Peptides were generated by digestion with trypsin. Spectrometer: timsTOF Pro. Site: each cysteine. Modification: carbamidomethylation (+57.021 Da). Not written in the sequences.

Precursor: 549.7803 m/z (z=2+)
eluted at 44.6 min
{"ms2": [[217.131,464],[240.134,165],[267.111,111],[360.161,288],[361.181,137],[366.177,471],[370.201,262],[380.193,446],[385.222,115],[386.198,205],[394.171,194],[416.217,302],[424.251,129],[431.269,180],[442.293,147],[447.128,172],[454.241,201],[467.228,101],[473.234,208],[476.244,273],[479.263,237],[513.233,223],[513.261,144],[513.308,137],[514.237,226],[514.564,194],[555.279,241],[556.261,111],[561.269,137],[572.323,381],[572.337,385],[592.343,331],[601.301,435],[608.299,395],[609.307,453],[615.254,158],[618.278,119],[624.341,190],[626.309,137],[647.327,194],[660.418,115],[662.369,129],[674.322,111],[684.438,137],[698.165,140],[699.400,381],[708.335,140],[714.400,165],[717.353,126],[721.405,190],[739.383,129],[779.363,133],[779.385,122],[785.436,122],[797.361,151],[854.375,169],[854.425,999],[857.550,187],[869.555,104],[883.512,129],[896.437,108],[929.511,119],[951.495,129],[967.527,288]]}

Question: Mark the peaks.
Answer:
* 360.161 = b3
* 366.177 = internal HEV
* 370.201 = y6++
* 380.193 = internal LHE
* 473.234 = b4
* 476.244 = b8++
* 479.263 = internal DLLH
* 513.233 = y4
* 608.299 = y5-H2O
* 626.309 = y5
* 854.425 = y7
* 951.495 = b8
* 967.527 = y8

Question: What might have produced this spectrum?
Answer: MLDLLHEVE
Confidence: 0.98
Other possibilities: n/a

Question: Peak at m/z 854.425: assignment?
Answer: m/z 854.425, ion y7, the last 7 residues (DLLHEVE), charge 1+.

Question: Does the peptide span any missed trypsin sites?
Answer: None.

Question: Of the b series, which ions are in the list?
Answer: b3, b4 and b8.